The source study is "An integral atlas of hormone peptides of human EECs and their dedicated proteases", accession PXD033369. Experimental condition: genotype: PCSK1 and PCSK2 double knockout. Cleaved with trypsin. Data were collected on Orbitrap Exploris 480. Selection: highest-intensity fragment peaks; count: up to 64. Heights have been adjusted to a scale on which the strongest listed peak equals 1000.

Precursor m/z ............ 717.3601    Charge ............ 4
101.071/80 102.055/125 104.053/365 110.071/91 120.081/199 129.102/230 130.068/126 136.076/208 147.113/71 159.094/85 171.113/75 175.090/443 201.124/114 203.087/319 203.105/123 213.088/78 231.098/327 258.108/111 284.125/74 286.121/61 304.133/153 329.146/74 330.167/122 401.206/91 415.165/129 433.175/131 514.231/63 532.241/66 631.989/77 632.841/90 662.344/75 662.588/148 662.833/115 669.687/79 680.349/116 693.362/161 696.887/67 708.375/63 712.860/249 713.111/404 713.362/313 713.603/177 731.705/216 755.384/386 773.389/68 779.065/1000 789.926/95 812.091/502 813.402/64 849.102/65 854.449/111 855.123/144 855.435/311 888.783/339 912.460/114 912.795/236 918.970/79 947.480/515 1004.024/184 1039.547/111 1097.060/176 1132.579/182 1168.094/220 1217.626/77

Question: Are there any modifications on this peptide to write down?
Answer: No modification to report.

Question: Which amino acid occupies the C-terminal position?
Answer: K, that is, lysine.

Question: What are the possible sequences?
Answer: MATEVAADALGEEWKGYVVRISGGNDK 99%

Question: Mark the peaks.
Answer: 147.113 = y1; 632.841 = y12^2+; 696.887 = y13^2+; 789.926 = y14^2+; 854.449 = y15^2+; 918.970 = y16^2+; 947.480 = y17^2+; 631.989 = y17^3+; 1004.024 = y18^2+; 669.687 = y18^3+; 1039.547 = y19^2+; 693.362 = y19^3+; 1097.060 = y20^2+; 731.705 = y20^3+; 1132.579 = y21^2+; 755.384 = y21^3+; 1168.094 = y22^2+; 779.065 = y22^3+; 812.091 = y23^3+; 888.783 = y25^3+; 912.460 = y26^3+; 203.087 = b2; 304.133 = b3; 433.175 = b4; 532.241 = b5; 1217.626 = b23^2+; 129.102 = y1-H2O; 286.121 = b3-H2O; 415.165 = b4-H2O; 514.231 = b5-H2O; 175.090 = a2; 712.860 = p-H2O^4+; 713.111 = p-NH3^4+; 171.113 = int VA; 201.124 = int IS; 203.105 = int TE-CO; 213.088 = int TE-H2O; 231.098 = int TE; 258.108 = int AAD; 329.146 = int AADA; 330.167 = int TEV; 401.206 = int ATEV; 102.055 = E immonium; 104.053 = M immonium; 136.076 = Y immonium; 159.094 = W immonium; 713.362 = p-NH3^4+ isotope; 912.795 = y26^3+ isotope

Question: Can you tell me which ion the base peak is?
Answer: What appears at m/z 779.065 is y22^3+, namely the last 22 residues (AADALGEEWKGYVVRISGGNDK), charge 3+.

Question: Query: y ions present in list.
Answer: y1, y12, y13, y14, y15, y16, y17, y18, y19, y20, y21, y22, y23, y25 and y26.

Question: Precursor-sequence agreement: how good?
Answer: That is an error of +5.1 ppm, since the calculated m/z is 717.3565.

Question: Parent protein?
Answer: Small ribosomal subunit protein eS6 (RPS6, P62753), residues 32 to 58.